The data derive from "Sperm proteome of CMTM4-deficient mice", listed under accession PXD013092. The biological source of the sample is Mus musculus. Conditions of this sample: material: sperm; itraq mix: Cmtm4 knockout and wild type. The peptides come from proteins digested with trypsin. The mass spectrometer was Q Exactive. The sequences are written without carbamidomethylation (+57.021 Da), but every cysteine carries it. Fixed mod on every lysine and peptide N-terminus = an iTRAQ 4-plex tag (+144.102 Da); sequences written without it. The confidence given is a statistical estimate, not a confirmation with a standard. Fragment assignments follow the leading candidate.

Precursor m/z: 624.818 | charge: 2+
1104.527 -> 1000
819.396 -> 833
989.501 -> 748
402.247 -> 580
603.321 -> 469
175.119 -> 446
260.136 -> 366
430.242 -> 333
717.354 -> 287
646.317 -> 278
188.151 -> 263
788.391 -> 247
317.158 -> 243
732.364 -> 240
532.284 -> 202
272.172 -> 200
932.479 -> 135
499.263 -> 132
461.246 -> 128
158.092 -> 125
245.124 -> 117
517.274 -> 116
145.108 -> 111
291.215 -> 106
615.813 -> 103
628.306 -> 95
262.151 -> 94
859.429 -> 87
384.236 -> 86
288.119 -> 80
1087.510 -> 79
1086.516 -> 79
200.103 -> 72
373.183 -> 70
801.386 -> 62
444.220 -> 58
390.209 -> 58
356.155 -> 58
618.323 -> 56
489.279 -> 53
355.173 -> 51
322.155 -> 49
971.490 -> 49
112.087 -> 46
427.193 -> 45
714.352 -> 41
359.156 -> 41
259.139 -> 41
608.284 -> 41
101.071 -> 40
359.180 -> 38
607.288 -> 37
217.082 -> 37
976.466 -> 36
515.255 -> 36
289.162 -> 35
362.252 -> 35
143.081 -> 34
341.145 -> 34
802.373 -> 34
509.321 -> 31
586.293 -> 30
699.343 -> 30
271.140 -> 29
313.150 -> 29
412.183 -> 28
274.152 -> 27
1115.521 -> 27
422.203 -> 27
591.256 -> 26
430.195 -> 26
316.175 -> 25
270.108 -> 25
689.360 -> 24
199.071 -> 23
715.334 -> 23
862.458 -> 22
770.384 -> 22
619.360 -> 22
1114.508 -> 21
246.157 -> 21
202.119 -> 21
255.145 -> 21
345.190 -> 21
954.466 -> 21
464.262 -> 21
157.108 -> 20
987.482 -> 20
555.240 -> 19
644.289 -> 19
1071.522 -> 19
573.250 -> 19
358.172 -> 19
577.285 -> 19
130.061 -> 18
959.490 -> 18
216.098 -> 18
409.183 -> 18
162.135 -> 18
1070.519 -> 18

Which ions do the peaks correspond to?
819.396 is y8 | 989.501 is y10 | 402.247 is a3 | 603.321 is y6 | 175.119 is y1 | 260.136 is b1 | 430.242 is b3 | 717.354 is b6 | 646.317 is b5 | 788.391 is b7 | 317.158 is b2 | 732.364 is y7 | 532.284 is y5 | 932.479 is y9 | 499.263 is b4-H2O | 461.246 is y4 | 158.092 is y1-NH3 | 245.124 is y2-NH3 | 517.274 is b4 | 145.108 is whole tag | 615.813 is p-H2O++ | 628.306 is b5-H2O | 262.151 is y2 | 859.429 is b8 | 288.119 is SEA internal | 200.103 is AQ internal | 373.183 is y3-NH3 | 801.386 is y8-H2O | 444.220 is y4-NH3 | 390.209 is y3 | 618.323 is a5 | 489.279 is a4 | 971.490 is y10-H2O | 112.087 is R-NH3 immonium | 714.352 is y7-H2O | 359.156 is SEAA internal | 101.071 is Q immonium | 217.082 is SE internal | 515.255 is y5-NH3 | 289.162 is a2 | 143.081 is AA internal | 802.373 is y8-NH3 | 586.293 is y6-NH3 | 699.343 is b6-H2O | 271.140 is AAQ internal | 270.108 is SEA-H2O internal | 689.360 is a6 | 199.071 is SE-H2O internal | 715.334 is y7-NH3 | 770.384 is b7-H2O | 157.108 is y1-H2O | 987.482 is b9 | 358.172 is y7-NH3++ | 959.490 is a9 | 216.098 is QS internal

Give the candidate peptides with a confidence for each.
DGLSEAAAQSR (confidence 99%)

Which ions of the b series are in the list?
b1, b2, b3, b4, b5, b6, b7, b8 and b9.

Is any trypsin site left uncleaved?
No missed sites.

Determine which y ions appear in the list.
y1, y2, y3, y4, y5, y6, y7, y8, y9 and y10.

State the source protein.
Bifunctional coenzyme A synthase (Coasy, Q9DBL7), residues 503 to 513.